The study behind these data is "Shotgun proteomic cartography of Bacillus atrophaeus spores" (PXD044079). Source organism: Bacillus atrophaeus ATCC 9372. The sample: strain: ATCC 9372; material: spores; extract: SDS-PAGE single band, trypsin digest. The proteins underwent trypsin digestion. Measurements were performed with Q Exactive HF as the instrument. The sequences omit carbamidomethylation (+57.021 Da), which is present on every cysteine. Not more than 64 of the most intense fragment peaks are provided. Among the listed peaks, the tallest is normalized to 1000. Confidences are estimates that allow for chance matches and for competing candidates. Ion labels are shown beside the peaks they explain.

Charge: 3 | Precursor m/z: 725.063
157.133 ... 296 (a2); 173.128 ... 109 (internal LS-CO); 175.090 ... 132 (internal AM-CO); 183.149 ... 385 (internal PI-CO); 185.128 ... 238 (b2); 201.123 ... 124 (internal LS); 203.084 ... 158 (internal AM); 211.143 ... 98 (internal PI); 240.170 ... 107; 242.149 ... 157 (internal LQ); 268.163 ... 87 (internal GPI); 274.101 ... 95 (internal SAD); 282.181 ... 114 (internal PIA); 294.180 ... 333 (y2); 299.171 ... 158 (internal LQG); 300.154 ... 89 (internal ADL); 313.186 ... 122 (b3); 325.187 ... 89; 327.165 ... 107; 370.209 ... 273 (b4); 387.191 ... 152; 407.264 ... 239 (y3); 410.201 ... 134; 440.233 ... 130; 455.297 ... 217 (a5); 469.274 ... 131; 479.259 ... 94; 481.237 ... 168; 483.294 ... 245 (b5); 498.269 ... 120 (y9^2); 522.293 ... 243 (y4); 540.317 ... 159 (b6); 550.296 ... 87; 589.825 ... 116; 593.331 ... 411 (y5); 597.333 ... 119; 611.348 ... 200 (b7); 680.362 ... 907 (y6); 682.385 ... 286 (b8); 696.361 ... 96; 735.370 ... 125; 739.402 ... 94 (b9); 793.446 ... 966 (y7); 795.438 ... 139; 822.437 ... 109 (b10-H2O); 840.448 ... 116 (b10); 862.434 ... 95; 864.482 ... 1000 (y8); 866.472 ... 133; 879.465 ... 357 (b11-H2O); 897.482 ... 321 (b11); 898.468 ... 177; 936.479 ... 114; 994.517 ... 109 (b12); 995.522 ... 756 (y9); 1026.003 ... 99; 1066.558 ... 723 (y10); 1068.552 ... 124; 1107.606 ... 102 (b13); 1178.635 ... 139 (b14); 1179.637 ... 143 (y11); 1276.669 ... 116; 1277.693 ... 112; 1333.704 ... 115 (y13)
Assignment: ALQGLGAAGTGPIAMALSADLFK - 99%
Elemental formula: C97H161N25O29S | Monoisotopic mass: 2172.1613 Da | Bonds covered: 20 of 22 | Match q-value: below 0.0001 | Residues the ladder does not order: A1-L2, F22-K23